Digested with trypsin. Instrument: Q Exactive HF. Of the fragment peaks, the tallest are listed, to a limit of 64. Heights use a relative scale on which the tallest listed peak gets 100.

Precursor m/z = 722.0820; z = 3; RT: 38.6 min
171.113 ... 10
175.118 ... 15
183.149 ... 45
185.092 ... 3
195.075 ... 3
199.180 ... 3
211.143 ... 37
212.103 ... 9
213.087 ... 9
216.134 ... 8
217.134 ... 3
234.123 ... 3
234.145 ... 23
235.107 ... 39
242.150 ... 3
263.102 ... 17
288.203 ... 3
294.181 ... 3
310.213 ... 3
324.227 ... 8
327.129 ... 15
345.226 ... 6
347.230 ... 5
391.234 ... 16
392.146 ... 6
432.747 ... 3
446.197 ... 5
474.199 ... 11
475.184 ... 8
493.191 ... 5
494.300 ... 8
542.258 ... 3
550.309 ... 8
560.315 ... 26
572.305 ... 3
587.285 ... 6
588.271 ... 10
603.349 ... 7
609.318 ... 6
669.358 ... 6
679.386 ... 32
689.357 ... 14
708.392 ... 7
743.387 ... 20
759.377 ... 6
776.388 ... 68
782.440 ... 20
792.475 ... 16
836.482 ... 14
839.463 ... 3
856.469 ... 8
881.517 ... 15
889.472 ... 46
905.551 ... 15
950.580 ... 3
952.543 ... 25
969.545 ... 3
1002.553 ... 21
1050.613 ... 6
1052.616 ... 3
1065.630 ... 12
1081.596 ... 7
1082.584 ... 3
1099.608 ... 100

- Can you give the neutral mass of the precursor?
  2163.224 Da. Working: subtract the proton mass 1.00728 from the m/z, then multiply by 3.

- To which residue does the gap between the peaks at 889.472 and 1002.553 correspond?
  The distance between the peaks is 113.081, which fits the residue mass of leucine or isoleucine (L/I), 113.084.

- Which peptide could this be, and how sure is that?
  IKENSPIVALPLLSESQGIR
Match confidence: confident

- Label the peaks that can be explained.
  1099.608 -> y10, 776.388 -> y7, 889.472 -> y8, 183.149 -> internal-PI-CO, 211.143 -> internal-PI, 560.315 -> y5, 952.543 -> b9, 1002.553 -> y9, 782.440 -> b7, 175.118 -> y1, 881.517 -> b8, 689.357 -> y6, 1065.630 -> b10, 171.113 -> internal-VA, 324.227 -> internal-LPL, 550.309 -> y10^2, 1081.596 -> y10-H2O, 669.358 -> b6, 345.226 -> y3, 185.092 -> internal-SP, 1082.584 -> y10-NH3, 432.747 -> b8-NH3^2, 288.203 -> y2, 572.305 -> b5, 310.213 -> internal-PIV

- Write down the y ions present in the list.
  y1, y2, y3, y5, y6, y7, y8, y9 and y10.

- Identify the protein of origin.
  Negative regulator of sporulation MDS3 (MDS3, P53094), residues 324 to 343.